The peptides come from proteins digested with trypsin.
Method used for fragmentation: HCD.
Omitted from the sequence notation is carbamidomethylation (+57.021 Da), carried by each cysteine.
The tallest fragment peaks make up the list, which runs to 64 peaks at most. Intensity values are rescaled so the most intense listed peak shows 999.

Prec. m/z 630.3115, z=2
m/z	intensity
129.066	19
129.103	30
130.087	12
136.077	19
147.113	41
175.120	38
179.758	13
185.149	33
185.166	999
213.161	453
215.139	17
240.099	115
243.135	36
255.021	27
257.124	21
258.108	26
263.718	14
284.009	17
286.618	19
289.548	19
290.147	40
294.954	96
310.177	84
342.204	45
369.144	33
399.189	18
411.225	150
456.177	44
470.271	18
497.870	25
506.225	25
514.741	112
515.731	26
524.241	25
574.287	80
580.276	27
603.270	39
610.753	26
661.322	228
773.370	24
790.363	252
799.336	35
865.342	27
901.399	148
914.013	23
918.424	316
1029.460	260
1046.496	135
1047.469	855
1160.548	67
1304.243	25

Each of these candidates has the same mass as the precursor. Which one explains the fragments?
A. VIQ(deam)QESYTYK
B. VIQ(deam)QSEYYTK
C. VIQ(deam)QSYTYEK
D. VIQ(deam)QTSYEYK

Answer A: VIQ(deam)QESYTYK. Count the b and y ions that match: 12 for A, 10 for B, 8 for C and 9 for D.

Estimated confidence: firm, 99%
Assigned peaks: y1 +K (147.113); y2 +Y (310.177); y3 +T (411.225); y4 +Y (574.287); y5 +S (661.322); y6 +E (790.363); y7 +Q (918.424); y8 +Q(deam) (1047.469); y8^2 (524.241); y9 +I (1160.548); b2 +VI (213.161); b3 +Q(deam) (342.204); y1-18 (129.103); y1-17 (130.087); y7-17 (901.399); y8-18 (1029.460); a2 (185.166); int IQ(deam)-28 (215.139); int IQ(deam) (243.135); int Q(deam)Q (258.108); imm. Y (136.077)